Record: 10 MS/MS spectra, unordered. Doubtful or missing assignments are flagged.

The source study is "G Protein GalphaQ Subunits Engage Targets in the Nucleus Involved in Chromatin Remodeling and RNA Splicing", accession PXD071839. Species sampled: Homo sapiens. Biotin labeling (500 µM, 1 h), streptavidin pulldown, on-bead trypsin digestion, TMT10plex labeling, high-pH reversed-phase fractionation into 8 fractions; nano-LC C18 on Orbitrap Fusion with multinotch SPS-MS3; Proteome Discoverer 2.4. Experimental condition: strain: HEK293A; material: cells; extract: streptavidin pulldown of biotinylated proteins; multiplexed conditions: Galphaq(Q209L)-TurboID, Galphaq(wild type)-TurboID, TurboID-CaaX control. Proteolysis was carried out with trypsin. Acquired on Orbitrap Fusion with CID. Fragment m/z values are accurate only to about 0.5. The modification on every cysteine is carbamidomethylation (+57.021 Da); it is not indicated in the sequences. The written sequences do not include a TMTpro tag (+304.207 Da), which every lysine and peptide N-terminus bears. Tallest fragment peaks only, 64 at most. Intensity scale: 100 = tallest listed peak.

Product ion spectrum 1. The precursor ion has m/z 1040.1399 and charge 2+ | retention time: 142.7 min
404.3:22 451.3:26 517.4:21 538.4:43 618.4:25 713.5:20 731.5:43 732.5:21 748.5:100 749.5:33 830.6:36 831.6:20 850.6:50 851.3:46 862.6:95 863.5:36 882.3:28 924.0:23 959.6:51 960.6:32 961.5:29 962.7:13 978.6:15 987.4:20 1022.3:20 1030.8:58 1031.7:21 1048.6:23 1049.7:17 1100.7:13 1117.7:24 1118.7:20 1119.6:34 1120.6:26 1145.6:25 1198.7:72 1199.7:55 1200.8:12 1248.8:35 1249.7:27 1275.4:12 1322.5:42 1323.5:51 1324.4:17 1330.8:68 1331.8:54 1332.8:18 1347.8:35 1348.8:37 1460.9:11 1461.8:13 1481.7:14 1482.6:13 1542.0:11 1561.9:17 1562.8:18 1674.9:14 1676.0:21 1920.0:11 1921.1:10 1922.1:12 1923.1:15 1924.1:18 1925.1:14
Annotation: y1 at 451.3, y2 at 538.4, y4 at 748.5, y5 at 863.5, y7 at 1049.7, y8 at 1120.6, y9 at 1249.7, y10 at 1348.8, y11 at 1461.8, y12 at 1562.8, y13 at 1676.0, b1 at 404.3, b2 at 517.4, b3 at 618.4, b4 at 731.5, b5 at 830.6, b6 at 959.6, b8 at 1117.7, b12 at 1542.0, b4-H2O at 713.5, b9-H2O at 1198.7, b4 13C at 732.5, y4 13C at 749.5, b5 13C at 831.6, b6 13C at 960.6, b8 13C at 1118.7, b9-H2O 13C at 1199.7
Plausible peptides:
#1 VLTIVEASVN(deam)PISK (0.45)
#2 VLTIVEASVNPISK picked at isotope +1 (0.45)

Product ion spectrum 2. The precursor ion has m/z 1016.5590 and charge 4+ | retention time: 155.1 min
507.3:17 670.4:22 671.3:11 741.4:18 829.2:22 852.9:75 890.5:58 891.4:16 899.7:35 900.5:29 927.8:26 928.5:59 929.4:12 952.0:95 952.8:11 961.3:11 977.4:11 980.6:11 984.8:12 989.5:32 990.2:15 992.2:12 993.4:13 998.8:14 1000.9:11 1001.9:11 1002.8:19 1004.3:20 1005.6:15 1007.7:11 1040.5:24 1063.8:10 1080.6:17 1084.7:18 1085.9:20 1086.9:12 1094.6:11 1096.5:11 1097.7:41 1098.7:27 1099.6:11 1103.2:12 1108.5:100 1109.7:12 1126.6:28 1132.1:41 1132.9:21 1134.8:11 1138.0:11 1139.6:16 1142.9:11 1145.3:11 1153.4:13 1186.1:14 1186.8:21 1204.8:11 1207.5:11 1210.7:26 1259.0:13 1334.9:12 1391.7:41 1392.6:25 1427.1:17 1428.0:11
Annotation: y4 at 507.3, y5 at 670.4, y6 at 741.4, y9 at 1040.5, y10 at 1097.7, y11 at 1210.7, y20^2+ at 1084.7, b10^2+ at 899.7, b14^2+ at 1142.9, b15^2+ at 1207.5, b18^2+ at 1334.9, b19^2+ at 1391.7, b20^2+ at 1427.1, y5 13C at 671.3, y10 13C at 1098.7
Plausible peptides:
#1 VLCLVEMSEKPYILEAALIALGNNAAYAFNR picked at isotope +1 (0.90)

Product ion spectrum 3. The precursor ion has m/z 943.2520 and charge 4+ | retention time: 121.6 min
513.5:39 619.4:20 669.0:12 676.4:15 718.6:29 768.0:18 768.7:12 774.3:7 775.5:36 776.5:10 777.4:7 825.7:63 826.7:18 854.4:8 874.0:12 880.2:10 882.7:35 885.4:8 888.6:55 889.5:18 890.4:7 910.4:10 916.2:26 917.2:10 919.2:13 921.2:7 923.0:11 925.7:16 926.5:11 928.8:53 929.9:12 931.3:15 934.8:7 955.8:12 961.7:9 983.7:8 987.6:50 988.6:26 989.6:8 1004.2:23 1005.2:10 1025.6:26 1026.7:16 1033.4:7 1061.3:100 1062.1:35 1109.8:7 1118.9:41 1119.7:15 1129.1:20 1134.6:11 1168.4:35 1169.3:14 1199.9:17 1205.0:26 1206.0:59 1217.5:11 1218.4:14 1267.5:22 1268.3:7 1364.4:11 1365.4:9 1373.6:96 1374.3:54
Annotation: y9 at 987.6, y17^2+ at 1061.3, y18^2+ at 1118.9, y19^2+ at 1168.4, y20^2+ at 1217.5, y21^2+ at 1267.5, y23^2+ at 1373.6, y23^3+ at 916.2, y24^3+ at 961.7, b4 at 676.4, b5 at 775.5, b6 at 888.6, b7 at 1025.6, b7^2+ at 513.5, b9^2+ at 619.4, b10^2+ at 669.0, b11^2+ at 718.6, b12^2+ at 768.0, b13^2+ at 825.7, b14^2+ at 854.4, b15^2+ at 882.7, b21^3+ at 928.8, y15^2+ or b17^2+ at 1004.2, b5 13C at 776.5, b6 13C at 889.5, y9 13C at 988.6, b7 13C at 1026.7
Plausible peptides:
#1 SLGNVIHPDVVVN(deam)GGQDQSKEPPYGADVLR (0.95)

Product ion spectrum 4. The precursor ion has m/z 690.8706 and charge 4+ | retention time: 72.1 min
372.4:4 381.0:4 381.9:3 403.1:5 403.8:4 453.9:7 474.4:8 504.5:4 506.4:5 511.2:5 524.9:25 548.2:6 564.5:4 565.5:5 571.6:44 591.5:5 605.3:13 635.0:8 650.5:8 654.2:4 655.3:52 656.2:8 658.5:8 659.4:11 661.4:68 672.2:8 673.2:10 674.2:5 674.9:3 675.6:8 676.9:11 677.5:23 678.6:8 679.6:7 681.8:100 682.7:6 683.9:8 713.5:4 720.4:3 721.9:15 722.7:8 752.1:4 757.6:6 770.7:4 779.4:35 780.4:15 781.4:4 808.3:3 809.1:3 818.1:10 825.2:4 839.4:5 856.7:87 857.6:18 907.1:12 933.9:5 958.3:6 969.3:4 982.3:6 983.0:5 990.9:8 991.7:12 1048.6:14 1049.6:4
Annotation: y11^2+ at 721.9, y12^2+ at 757.6, y14^2+ at 856.7, y14^3+ at 571.6, y15^2+ at 907.1, y17^3+ at 661.4, b2 at 506.4, b3 at 605.3, b5 at 779.4, b7^2+ at 474.4, b8 at 1048.6, b8^2+ at 524.9, b11^2+ at 659.4, b11-H2O^2+ at 650.5, b5 13C at 780.4, b8 13C at 1049.6
Plausible peptides:
#1 SNVSSPATPTASSSSSTTPTRK picked at isotope +1 (0.90)

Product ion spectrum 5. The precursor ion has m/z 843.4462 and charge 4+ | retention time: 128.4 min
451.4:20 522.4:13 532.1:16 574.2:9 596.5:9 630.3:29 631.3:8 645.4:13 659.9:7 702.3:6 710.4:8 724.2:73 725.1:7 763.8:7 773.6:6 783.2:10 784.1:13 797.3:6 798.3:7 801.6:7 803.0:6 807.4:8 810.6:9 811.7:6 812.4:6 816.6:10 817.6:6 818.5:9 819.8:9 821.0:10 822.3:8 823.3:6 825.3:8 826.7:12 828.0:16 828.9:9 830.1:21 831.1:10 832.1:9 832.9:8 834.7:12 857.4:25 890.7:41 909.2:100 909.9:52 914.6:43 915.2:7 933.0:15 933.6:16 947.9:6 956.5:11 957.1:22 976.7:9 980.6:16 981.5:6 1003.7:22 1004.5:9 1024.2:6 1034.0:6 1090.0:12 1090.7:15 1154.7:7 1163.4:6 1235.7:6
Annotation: y6 at 630.3, y7^2+ at 532.1, y8^2+ at 596.5, y10^2+ at 710.4, y11^2+ at 784.1, y14^2+ at 947.9, y21^3+ at 890.7, b15^2+ at 976.7, b16^2+ at 1034.0, b17^2+ at 1090.7, b12-H2O^2+ at 773.6, b13-H2O^2+ at 830.1, y6 13C at 631.3
Plausible peptides:
#1 LVSPETEASEESLQFN(deam)LEKPATGER (0.40)
#2 LVSPETEASEESLQFNLEKPATGER picked at isotope +1 (0.05)

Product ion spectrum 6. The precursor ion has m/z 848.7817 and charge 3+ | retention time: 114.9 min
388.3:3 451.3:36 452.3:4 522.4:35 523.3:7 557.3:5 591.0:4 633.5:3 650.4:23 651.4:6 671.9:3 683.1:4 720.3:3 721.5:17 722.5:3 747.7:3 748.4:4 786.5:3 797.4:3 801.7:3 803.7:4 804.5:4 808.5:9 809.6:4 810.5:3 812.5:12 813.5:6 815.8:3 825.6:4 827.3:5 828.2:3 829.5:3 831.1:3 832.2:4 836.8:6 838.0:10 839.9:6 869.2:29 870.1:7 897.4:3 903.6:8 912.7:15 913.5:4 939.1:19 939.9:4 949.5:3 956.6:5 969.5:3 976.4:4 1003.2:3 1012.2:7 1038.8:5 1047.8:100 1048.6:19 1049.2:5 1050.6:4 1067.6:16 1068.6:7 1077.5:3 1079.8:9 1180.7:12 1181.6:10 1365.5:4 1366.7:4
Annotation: y1 at 451.3, y2 at 522.4, y3 at 650.4, y4 at 721.5, y5 at 808.5, y10^2+ at 683.1, b6 at 897.4, b8 at 1067.6, b9 at 1180.7, b13^2+ at 812.5, b14^2+ at 869.2, b15^2+ at 912.7, b17^2+ at 1012.2, b18^2+ at 1047.8, b16-H2O^2+ at 939.1, y1 13C at 452.3, y2 13C at 523.3, y3 13C at 651.4, y4 13C at 722.5, y5 13C at 809.6, b8 13C at 1068.6, b9 13C at 1181.6
Plausible peptides:
#1 SN(deam)SSSEAVLGQEELSAQAK (0.85)

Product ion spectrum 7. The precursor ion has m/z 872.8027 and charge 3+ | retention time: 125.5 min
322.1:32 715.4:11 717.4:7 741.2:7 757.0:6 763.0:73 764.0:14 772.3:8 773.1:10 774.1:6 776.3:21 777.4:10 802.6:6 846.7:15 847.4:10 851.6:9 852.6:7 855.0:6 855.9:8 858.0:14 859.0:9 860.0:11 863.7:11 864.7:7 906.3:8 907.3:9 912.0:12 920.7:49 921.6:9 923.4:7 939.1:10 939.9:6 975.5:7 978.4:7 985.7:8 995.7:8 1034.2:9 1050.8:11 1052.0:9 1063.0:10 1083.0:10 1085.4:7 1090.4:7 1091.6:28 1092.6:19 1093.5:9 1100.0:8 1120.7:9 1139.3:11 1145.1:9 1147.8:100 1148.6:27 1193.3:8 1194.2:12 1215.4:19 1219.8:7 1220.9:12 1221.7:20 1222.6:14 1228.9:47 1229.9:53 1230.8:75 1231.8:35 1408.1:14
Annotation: y2 at 322.1, y6 at 776.3, y7 at 923.4, y9 at 1091.6, y16^2+ at 1085.4, y17^2+ at 1120.7, b7 at 978.4, b12^2+ at 920.7, b15^2+ at 1090.4, b16^2+ at 1147.8, b10-H2O^2+ at 802.6, b11^2+ or b6-NH3 at 847.4, y6 13C at 777.4
Plausible peptides:
#1 AASLGCNNKPAFPELDFR picked at isotope +1 (0.80)
#2 AASLGCNN(deam)KPAFPELDFR (0.05)

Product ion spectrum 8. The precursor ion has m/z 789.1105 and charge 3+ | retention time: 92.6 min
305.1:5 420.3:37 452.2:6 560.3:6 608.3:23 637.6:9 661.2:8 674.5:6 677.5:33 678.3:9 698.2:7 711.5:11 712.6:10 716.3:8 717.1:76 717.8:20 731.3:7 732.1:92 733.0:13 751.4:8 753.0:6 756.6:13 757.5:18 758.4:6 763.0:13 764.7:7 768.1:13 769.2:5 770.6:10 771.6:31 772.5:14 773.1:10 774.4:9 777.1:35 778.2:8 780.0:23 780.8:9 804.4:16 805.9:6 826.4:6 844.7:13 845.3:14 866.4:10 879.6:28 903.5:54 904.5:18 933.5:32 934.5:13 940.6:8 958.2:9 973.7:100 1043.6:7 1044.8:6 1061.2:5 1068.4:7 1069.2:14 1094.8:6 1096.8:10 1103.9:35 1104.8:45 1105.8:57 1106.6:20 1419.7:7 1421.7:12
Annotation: y3 at 677.5, y5 at 903.5, y5^2+ at 452.2, y7^2+ at 717.1, y10^2+ at 879.6, y12^2+ at 973.7, b1 at 420.3, b3 at 608.3, b5 at 804.4, b6 at 933.5, b8^2+ at 732.1, b10^2+ at 845.3, b12^2+ at 958.2, b9-H2O^2+ at 771.6, y3 13C at 678.3, y5 13C at 904.5, b6 13C at 934.5
Plausible peptides:
#1 N(deam)GMPVEPKPEPEK (0.99)

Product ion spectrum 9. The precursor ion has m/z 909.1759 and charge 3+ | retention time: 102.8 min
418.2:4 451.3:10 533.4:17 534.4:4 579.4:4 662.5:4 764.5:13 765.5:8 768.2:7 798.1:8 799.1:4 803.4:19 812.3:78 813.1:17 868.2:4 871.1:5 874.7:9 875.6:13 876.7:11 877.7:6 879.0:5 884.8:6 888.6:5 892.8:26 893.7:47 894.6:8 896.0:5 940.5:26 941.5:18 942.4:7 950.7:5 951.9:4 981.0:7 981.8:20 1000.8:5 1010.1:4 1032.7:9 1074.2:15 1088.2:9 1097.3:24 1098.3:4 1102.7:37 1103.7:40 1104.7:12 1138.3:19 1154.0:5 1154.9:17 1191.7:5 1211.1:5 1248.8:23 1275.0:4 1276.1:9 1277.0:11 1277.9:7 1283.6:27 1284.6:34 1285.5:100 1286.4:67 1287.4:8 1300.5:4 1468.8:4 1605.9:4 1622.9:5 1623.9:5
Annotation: nothing assigned
Plausible peptides: not identified

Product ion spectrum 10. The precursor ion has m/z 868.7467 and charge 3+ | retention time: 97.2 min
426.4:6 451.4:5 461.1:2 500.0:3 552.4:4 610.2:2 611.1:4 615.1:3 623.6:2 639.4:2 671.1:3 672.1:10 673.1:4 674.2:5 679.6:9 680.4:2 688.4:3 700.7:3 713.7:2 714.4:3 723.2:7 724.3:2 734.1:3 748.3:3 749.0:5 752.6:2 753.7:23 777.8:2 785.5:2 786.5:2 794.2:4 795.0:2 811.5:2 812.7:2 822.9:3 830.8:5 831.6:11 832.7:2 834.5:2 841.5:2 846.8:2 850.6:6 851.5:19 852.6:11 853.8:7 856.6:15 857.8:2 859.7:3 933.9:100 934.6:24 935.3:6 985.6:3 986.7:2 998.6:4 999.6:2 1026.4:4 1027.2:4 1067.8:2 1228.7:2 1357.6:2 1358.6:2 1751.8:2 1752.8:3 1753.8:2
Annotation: y1 at 451.4, y2 at 552.4, y3 at 639.4, y5 at 851.5, y5^2+ at 426.4, y6 at 998.6, y6^2+ at 500.0, y8^2+ at 623.6, b4 at 785.5, b5 at 856.6, b6 at 985.6, b8 at 1228.7, b9 at 1357.6, b9^2+ at 679.6, b12 at 1751.8, y5 13C at 852.6, b5 13C at 857.8, b6 13C at 986.7, y6 13C at 999.6, b9 13C at 1358.6
Plausible peptides:
#1 SYETAENEESCFPDSTK picked at isotope +2 (0.80)
#2 SYETAEN(deam)EESCFPDSTK picked at isotope +1 (0.20)